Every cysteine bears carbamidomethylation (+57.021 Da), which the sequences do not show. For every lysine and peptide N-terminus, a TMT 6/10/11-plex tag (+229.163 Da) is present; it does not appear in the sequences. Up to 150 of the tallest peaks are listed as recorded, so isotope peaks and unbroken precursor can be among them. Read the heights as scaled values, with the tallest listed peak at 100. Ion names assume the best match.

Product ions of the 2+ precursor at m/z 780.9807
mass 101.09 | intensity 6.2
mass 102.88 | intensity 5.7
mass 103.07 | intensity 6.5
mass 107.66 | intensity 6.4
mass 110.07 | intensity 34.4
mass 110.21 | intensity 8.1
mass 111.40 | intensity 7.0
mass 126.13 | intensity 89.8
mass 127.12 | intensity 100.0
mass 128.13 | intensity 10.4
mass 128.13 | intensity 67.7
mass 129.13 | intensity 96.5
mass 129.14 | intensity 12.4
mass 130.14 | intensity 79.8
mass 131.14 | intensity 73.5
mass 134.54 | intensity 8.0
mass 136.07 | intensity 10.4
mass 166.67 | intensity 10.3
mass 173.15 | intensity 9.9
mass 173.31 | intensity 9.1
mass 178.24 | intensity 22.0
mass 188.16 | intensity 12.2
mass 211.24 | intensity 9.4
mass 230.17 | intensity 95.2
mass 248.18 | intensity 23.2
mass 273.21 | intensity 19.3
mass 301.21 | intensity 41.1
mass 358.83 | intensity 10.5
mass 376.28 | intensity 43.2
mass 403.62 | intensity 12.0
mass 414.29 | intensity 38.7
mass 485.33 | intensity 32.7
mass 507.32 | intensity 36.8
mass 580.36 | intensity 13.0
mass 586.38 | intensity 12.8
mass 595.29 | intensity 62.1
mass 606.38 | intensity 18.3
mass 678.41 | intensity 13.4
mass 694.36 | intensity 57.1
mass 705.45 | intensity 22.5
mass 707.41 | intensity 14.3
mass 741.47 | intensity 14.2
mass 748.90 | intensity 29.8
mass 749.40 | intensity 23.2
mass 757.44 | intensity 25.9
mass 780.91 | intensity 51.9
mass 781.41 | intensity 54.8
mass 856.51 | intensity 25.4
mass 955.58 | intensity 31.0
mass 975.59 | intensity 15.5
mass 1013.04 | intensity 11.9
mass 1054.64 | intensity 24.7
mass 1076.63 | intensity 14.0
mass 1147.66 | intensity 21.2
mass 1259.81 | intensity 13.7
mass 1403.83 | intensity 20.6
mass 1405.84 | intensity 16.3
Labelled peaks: y1 +K 376.28, y2 +M 507.32, y3 +V 606.38, y4 +V 705.45, y7 +GNV 975.59, y8 +T 1076.63, y9 +A 1147.66, b1 +A 301.21, b2 +L 414.29, b3 +A 485.33, b4 +T 586.38, b6 +GN 757.44, b7 +V 856.51, b8 +V 955.58, b9 +V 1054.64, a1 273.21, whole tag 230.17, reporter ion 126.13, reporter ion 127.12, reporter ion 128.13, reporter ion 128.13, reporter ion 129.13, reporter ion 129.14, reporter ion 130.14, reporter ion 131.14
Rank 1: ALATGNVVVMK
Match confidence: 0.99
Modifications: only the fixed ones | Share of listed intensity explained: 63% | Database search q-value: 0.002 | Taxon: Felis catus | Precursor neutral mass: 1559.947 Da | Peptide ends: one end was not made by the enzyme | Order not fixed by the main ion series: G5-N6

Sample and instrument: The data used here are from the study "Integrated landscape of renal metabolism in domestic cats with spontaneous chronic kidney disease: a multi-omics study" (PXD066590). The specimen is from Felis catus. Conditions of this sample: material: kidney cortex. Digestion enzyme: trypsin. MS instrument: Orbitrap Fusion Lumos.